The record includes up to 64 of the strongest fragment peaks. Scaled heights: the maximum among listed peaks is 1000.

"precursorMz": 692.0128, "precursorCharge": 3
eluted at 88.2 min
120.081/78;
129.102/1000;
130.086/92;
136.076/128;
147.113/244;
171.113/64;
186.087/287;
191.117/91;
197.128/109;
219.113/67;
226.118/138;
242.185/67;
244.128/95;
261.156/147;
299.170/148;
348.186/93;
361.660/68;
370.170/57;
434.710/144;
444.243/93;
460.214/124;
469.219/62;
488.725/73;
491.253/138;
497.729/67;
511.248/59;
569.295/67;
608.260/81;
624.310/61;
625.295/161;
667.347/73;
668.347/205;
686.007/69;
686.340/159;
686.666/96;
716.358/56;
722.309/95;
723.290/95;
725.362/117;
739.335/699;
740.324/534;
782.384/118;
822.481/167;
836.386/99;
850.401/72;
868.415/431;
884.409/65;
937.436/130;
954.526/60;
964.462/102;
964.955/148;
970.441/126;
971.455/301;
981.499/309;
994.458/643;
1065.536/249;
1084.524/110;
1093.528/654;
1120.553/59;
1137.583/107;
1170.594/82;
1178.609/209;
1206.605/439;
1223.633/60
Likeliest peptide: [-17.0265]-QLNERDPTGVLKDNYSNK - 99%
Modifications: cyclisation to pyroglutamate on the N-terminus
Formula: C88H140N26O32
Calculated monoisotopic mass: 2073.0127 Da
Mass error: +1.9 ppm
Matched intensity: 81%
Backbone bonds with an ion: 13 of 17
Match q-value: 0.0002
Measured neutral mass: 2073.017 Da
Residues the ladder does not order: Q1-R5
What each peak is: 129.10 y(1)-H2O+; 130.09 y(1)-NH3+; 136.08 immonium Y; 147.11 y(1)+; 197.13 a(2)+; 242.19 int(LK); 244.13 y(2)-NH3+; 261.16 y(2)+; 348.19 y(3)+; 361.66 b(6)-NH3++; 370.17 b(6)++; 434.71 y(7)++; 460.21 b(8)-H2O++; 469.22 b(8)++; 488.73 b(9)-H2O++; 491.25 y(8)++; 497.73 b(9)++; 511.25 y(4)+; 569.30 y(10)++; 608.26 y(5)-NH3+; 624.31 b(5)+; 625.30 y(5)+; 668.35 y(12)++; 686.01 prec-H2O+++; 686.34 prec-NH3+++; 716.36 b(13)-H2O++; 722.31 b(6)-NH3+; 723.29 y(6)-NH3+; 725.36 b(13)++; 739.34 b(6)+; 740.32 y(6)+; 782.38 b(14)++; 836.39 b(7)+; 850.40 y(7)-H2O+; 868.42 y(7)+; 937.44 b(8)+; 964.46 b(17)++; 964.96 b(17)++ isotope; 981.50 y(8)+; 994.46 b(9)+; 1065.54 a(10)+; 1093.53 b(10)+; 1120.55 y(10)-NH3+; 1137.58 y(10)+; 1178.61 a(11)+; 1206.61 b(11)+

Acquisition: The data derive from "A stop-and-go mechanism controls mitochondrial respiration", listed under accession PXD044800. The sample analysed here came from Saccharomyces cerevisiae. Enzymatic digestion was performed using trypsin. Instrument: Orbitrap Exploris 480.